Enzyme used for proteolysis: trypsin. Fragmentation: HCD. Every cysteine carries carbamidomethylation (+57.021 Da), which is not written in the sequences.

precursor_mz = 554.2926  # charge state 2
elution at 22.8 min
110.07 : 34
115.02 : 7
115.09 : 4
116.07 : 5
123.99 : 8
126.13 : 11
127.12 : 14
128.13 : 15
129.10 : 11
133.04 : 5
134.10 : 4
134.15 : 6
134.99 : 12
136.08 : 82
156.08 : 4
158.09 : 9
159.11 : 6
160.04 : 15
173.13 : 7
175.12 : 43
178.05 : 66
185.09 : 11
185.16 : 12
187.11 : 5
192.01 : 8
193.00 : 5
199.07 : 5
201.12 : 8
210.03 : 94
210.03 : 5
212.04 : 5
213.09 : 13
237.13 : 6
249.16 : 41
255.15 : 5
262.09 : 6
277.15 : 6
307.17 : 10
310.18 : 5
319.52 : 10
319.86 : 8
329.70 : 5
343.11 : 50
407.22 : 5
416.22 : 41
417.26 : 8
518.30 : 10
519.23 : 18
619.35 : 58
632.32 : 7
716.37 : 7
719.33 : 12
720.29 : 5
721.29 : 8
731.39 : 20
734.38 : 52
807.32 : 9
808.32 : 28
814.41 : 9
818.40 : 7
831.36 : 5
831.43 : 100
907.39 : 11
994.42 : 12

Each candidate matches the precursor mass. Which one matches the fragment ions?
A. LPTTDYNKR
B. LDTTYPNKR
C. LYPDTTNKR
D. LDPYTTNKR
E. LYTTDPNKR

Answer: C, LYPDTTNKR. Per candidate, the matched b and y ions number 2 for A, 2 for B, 9 for C, 5 for D and 5 for E.

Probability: 99%
Fragment annotation:
y1 175.12
y3 417.26
y4 518.30
y5 619.35
y5++ 310.18
y6 734.38
y7 831.43
y7++ 416.22
b2 277.15
y1-NH3 158.09
y6-H2O 716.37
y7-NH3 814.41
y7-H2O++ 407.22
a2 249.16
internal-PD-CO 185.09
internal-PD 213.09
imm(Y) 136.08